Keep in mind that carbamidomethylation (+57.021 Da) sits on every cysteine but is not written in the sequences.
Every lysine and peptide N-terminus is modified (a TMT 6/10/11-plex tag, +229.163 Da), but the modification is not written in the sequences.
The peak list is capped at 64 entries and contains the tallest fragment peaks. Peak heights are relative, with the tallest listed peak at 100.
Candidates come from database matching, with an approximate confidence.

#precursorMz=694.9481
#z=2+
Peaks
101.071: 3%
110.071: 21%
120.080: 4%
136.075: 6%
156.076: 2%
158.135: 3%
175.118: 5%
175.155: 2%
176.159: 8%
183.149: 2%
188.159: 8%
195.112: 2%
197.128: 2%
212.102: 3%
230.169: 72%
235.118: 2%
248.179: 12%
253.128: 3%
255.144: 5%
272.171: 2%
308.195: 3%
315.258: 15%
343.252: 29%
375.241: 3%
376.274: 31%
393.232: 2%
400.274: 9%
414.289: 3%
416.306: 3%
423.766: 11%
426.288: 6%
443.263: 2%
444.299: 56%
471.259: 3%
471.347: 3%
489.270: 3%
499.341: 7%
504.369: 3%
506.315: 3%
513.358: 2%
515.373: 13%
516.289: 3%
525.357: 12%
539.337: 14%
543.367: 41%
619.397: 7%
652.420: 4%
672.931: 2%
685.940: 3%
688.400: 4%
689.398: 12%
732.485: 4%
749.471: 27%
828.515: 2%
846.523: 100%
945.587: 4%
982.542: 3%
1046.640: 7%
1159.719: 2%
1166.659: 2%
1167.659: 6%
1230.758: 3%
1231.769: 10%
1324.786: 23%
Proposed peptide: LTVPPLYK
Estimated probability: 0.99
Alternatives: none found
Elemental formula: C62[13C]8H115N11[15N]2O15
Calculated mass: 1387.8845 Da
Precursor error: -2.0 ppm
Order not fixed by the main ion series: none
Ions assigned: 136.075 is imm Y, 195.112 is int(PP), 197.128 is int(VP), 230.169 is whole tag, 308.195 is int(PPL), 315.258 is a1, 343.252 is b1, 375.241 is y4^2+, 376.274 is y1, 416.306 is a2, 423.766 is y5^2+, 426.288 is b2-H2O, 444.299 is b2, 471.259 is int(PPLY), 515.373 is a3, 525.357 is b3-H2O, 539.337 is y2, 543.367 is b3, 652.420 is y3, 685.940 is prec-H2O^2+, 749.471 is y4, 846.523 is y5, 945.587 is y6, 1046.640 is y7

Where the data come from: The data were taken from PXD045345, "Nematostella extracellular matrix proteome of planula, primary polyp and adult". Sample: Nematostella vectensis. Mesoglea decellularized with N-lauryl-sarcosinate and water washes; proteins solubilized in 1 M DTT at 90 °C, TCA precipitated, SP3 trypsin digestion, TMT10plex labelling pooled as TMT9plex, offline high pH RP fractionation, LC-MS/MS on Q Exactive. Peptides were produced with trypsin as the protease. Recorded on Q Exactive.